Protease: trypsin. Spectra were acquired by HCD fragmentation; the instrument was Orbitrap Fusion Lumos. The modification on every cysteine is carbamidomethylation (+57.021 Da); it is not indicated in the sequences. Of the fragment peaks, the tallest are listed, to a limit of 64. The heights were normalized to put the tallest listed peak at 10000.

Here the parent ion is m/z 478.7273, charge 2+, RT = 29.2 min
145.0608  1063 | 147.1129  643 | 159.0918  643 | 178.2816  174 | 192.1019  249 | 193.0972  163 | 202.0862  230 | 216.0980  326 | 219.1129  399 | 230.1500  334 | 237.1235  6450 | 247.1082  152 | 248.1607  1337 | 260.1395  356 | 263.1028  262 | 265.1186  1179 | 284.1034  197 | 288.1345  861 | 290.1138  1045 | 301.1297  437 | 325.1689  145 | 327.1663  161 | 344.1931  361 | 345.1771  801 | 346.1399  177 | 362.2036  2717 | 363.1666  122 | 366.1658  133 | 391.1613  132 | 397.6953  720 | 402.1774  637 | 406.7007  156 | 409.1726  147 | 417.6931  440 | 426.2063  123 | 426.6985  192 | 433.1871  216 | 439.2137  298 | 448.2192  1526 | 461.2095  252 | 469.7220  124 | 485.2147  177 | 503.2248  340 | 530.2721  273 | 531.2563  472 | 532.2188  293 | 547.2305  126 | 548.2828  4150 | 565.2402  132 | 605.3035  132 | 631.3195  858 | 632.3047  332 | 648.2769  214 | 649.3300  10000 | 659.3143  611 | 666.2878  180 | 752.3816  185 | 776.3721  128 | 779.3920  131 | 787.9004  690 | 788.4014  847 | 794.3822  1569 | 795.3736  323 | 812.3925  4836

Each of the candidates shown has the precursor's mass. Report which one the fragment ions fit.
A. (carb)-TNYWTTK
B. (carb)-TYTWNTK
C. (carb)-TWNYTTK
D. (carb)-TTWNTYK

B

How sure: fairly confident
Peak labels: 145.06 = b1 | 147.11 = y1 | 159.09 = W immonium | 216.10 = int. NT | 230.15 = y2-H2O | 237.12 = int. YT-CO | 247.11 = int. YT-H2O | 248.16 = y2 | 260.14 = int. TW-CO | 265.12 = int. YT | 288.13 = int. TW | 290.11 = b2-H2O | 301.13 = int. WN | 325.17 = y5^2+ | 344.19 = y3-H2O | 345.18 = y3-NH3 | 362.20 = y3 | 391.16 = b3-H2O | 397.70 = y6-H2O^2+ | 402.18 = int. TWN | 406.70 = y6^2+ | 409.17 = b3 | 469.72 = precursor-H2O^2+ | 503.22 = int. TWNT | 530.27 = y4-H2O | 531.26 = y4-NH3 | 548.28 = y4 | 565.24 = int. YTWN | 631.32 = y5-H2O | 632.30 = y5-NH3 | 649.33 = y5 | 794.38 = y6-H2O | 795.37 = y6-NH3 | 812.39 = y6